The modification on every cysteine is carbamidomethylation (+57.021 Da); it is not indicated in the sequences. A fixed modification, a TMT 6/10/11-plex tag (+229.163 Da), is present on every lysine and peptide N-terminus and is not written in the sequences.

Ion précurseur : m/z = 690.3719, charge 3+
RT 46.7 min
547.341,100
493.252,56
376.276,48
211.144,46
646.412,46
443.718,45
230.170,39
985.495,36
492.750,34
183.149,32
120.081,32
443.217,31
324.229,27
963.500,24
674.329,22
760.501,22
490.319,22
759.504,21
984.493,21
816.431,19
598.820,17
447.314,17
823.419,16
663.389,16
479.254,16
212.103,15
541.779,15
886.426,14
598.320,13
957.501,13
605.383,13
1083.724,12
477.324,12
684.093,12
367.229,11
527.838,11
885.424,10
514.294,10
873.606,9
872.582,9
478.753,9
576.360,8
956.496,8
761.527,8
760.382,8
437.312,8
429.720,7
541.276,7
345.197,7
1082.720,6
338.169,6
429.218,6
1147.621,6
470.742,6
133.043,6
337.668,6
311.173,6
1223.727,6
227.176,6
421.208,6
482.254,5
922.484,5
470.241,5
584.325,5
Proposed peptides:
1. ALTEDGFLAVCSEAK (secure)
Modified residues: only the fixed ones
Elemental formula: C85[13C]8H151N19[15N]2O29S
Theoretical neutral mass: 2068.0916 Da
Error: +1.1 ppm
Share of listed intensity explained: 21%
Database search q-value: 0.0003
Precursor neutral mass: 2068.094 Da
Peak assignments: 120.081 is F immonium | 133.043 is C(cam) immonium | 230.170 is intact tag | 376.276 is y1 | 447.314 is y2 | 576.360 is y3 | 663.389 is y4 | 816.431 is b6 | 823.419 is y5 | 922.484 is y6 | 963.500 is b7 | 1147.621 is b9

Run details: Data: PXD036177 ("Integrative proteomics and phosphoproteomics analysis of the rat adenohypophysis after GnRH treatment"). Sample species: Rattus norvegicus. The sample was digested using trypsin. Instrument = Q Exactive HF; fragmentation = HCD.